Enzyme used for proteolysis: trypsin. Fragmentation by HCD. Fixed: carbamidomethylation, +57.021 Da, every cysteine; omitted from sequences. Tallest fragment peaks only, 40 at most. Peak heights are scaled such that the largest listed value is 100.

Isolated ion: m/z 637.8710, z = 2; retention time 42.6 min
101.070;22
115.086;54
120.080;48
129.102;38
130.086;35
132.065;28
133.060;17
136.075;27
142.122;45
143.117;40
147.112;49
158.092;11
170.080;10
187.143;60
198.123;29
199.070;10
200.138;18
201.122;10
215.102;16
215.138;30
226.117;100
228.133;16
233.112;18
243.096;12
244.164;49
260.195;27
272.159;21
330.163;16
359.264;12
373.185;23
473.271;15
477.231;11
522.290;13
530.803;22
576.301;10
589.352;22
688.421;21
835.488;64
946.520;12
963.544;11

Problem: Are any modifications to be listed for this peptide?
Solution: No, none to report.

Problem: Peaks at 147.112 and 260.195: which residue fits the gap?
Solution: The distance between the peaks is 113.083, which fits the residue mass of leucine or isoleucine (L/I), 113.084.

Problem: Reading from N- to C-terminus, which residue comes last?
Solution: Lysine (K).

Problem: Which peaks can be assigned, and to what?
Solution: 147.112 y1 +K, 260.195 y2 +I, 359.264 y3 +V, 589.352 y5 +TE, 688.421 y6 +V, 835.488 y7 +F, 963.544 y8 +Q, 530.803 y9++ +P, 215.138 b2 +IT, 129.102 y1-H2O, 130.086 y1-NH3, 946.520 y8-NH3, 473.271 y8-H2O++, 522.290 y9-NH3++, 187.143 a2, 198.123 PQ-CO internal, 201.122 VT internal, 226.117 PQ internal, 330.163 VTE internal, 373.185 PQF internal, 477.231 FVTE internal, 101.070 imm Q, 120.080 imm F

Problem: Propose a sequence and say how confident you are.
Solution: ITPQFVTEVIK
Estimated confidence: 99%
Close rivals: nothing close

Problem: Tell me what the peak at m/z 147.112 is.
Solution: Peak at m/z 147.112, assigned y1: the last residue (K), charge 1+.

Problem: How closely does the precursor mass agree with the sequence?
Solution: The m/z should be 637.8714 in theory, so the error is -0.6 ppm.

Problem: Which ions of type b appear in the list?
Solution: b2.